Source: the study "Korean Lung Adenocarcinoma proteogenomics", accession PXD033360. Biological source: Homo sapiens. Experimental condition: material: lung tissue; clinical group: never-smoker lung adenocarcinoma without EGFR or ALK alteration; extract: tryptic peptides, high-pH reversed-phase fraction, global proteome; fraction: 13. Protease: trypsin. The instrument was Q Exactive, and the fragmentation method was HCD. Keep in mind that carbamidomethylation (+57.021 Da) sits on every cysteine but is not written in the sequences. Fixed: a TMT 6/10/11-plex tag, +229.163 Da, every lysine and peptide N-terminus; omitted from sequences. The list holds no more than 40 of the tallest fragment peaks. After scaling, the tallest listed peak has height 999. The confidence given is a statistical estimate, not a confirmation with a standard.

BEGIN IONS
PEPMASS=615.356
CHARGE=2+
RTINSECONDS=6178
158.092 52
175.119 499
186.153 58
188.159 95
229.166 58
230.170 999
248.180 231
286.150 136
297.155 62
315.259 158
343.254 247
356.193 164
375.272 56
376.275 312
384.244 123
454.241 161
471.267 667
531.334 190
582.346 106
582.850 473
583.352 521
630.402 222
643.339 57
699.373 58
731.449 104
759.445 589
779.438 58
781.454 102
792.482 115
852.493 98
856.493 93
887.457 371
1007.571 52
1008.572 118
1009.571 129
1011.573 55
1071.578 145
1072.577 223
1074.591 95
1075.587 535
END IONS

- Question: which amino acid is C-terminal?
  Arginine [R].

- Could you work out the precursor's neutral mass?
  1228.697 Da, calculated as (m/z − 1.00728) × 2.

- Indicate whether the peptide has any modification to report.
  No.

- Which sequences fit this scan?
  ISTVEPAQR 99%

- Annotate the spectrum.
  y1-NH3 158.092, y1 175.119, intact tag 230.170, y2-NH3 286.150, int. PAQ 297.155, a1 315.259, b1 343.254, y4-NH3 454.241, y4 471.267, b3 531.334, b4 630.402, y6 699.373, a5 731.449, b5 759.445, b6 856.493, y8 887.457